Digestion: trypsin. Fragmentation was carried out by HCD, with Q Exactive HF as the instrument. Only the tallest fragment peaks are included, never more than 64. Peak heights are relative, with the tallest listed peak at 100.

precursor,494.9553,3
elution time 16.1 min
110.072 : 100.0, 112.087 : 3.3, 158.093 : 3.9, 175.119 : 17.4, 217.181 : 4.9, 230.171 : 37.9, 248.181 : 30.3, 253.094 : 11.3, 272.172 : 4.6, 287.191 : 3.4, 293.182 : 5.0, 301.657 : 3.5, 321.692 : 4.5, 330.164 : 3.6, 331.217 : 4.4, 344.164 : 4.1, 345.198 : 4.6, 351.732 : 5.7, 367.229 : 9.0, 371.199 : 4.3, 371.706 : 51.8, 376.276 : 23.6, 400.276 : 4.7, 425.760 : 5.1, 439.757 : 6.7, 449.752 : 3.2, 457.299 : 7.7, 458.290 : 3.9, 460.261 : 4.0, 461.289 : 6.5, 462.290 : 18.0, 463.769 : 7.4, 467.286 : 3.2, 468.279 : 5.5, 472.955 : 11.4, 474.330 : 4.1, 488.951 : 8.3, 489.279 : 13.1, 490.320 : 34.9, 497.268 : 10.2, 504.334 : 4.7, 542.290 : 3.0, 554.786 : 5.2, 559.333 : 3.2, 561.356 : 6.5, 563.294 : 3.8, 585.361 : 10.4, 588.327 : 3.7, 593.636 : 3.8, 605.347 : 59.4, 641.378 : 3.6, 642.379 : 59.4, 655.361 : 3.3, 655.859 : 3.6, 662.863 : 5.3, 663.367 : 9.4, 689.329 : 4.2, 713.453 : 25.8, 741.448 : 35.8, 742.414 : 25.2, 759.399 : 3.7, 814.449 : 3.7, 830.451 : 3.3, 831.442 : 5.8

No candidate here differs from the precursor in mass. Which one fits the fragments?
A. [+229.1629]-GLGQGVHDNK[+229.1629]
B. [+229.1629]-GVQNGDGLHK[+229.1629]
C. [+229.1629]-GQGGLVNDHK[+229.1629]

It's A: [+229.1629]-GLGQGVHDNK[+229.1629]. Matches among the b and y ions: 14 for A, 2 for B and 6 for C.

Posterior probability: 0.99
Peak identities: 376.276 is y1 +K[+229.1629]; 490.320 is y2 +N; 605.347 is y3 +D; 371.706 is y4++ +H; 449.752 is y6++ +GV; 542.290 is y8++ +GQ; 287.191 is b1 +[+229.1629]-G; 400.276 is b2 +L; 457.299 is b3 +G; 585.361 is b4 +Q; 642.379 is b5 +G; 741.448 is b6 +V; 439.757 is b7++ +H; 497.268 is b8++ +D; 713.453 is a6; 488.951 is prec-H2O+++; 489.279 is prec-NH3+++; 253.094 is int(HD); 110.072 is imm. H; 230.171 is cleaved tag